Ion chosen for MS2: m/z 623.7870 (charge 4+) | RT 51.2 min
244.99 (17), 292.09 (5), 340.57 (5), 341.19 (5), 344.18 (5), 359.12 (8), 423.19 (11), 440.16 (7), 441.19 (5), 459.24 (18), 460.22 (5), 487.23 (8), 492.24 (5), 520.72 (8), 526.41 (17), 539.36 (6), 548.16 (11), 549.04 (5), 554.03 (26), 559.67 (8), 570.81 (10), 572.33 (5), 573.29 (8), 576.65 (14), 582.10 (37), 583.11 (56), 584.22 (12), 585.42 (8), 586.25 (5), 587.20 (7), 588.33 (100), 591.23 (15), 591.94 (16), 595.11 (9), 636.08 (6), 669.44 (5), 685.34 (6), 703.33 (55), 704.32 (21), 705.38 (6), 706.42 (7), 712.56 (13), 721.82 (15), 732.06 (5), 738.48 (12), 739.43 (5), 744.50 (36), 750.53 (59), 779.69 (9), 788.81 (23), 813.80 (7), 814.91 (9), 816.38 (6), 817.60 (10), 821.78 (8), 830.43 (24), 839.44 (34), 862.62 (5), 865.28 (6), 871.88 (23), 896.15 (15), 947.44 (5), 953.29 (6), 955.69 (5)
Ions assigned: y2 +PE at 244.99; y3 +N at 359.12; y4 +K at 487.23; y5 +T at 588.33; y6 +D at 703.33; y7 +I at 816.38; y15^2+ at 871.88; y17^2+ +PA at 955.69; b4 at 423.19; b5 +C[Carbamidomethyl] at 583.11; b5^2+ at 292.09; b8 +PAN at 865.28; b9^2+ +W at 526.41; b14^2+ at 788.81; y6-H2O at 685.34; y13^2+ or b13-H2O^2+ at 721.82; b5 M+1 at 584.22; y6 M+1 at 704.32
Best hit: HGEVC[Carbamidomethyl]PANWHKGSDTIDTKNPE - 0.99
Mods: carbamidomethylation on C5 | Calculated mass: 2491.1186 Da | Precursor mass error: +0.1 ppm | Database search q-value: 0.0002 | Protein: Peroxiredoxin tpx1 (tpx1, O74887) | Residues: 165-186

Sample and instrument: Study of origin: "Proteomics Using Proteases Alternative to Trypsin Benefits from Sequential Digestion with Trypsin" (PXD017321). The sample is from Schizosaccharomyces pombe OY26. Sample details: strain: oy26; material: whole cell lysate; extract: in-gel digest with GluC. The digest was prepared with Glu-C. Spectra from LTQ Orbitrap Elite, fragmentation method CID. Fragment masses are of low resolution, good to about 0.5 m/z.